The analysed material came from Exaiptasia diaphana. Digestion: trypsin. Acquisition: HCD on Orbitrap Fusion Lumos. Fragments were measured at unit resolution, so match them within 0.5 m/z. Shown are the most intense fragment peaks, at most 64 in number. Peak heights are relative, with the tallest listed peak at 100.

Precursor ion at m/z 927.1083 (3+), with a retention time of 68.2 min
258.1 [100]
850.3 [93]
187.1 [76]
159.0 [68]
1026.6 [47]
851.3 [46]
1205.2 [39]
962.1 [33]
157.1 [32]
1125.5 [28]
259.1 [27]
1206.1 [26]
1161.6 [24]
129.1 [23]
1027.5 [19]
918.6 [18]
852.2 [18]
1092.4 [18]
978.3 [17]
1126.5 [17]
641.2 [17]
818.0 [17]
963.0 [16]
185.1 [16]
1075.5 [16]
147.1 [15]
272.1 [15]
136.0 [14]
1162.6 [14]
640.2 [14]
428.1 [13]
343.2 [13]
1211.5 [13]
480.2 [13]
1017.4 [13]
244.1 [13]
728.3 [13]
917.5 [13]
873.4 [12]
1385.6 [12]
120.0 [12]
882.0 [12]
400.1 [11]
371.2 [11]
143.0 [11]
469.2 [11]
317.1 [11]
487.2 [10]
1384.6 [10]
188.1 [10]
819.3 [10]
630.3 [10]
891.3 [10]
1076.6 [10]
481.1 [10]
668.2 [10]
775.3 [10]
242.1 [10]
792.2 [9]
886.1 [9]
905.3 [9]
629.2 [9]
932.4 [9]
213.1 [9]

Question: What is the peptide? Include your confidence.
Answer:
  SVAISGNVEC(cam)QSYGSDFKPLC(cam)YGLK (prob. 99%)

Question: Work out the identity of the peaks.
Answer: 147.1 [y1] | 317.1 [y3] | 480.2 [y4] | 640.2 [y5] | 850.3 [y7] | 978.3 [y8] | 1125.5 [y9] | 1384.6 [y12] | 818.0 [y14++] | 882.0 [y15++] | 962.1 [y16++] | 1026.6 [y17++] | 1161.6 [y20++] | 1205.2 [y21++] | 187.1 [b2] | 258.1 [b3] | 371.2 [b4] | 629.2 [b7] | 728.3 [b8] | 1017.4 [b10] | 129.1 [y1-H2O] | 242.1 [y2-H2O] | 159.0 [a2] | 343.2 [a4] | 487.2 [a6] | 120.0 [immonium F] | 136.0 [immonium Y] | 851.3 [y7 iso1] | 1126.5 [y9 iso1]

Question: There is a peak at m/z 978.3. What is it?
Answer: m/z 978.3 = y8; the last 8 residues (KPLCYGLK), charge 1+.

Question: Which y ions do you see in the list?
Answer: y1, y3, y4, y5, y7, y8, y9, y12, y14, y15, y16, y17, y20 and y21.

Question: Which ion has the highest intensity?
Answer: The ion at m/z 258.1 is b3, corresponding to the first 3 residues (SVA), charge 1+.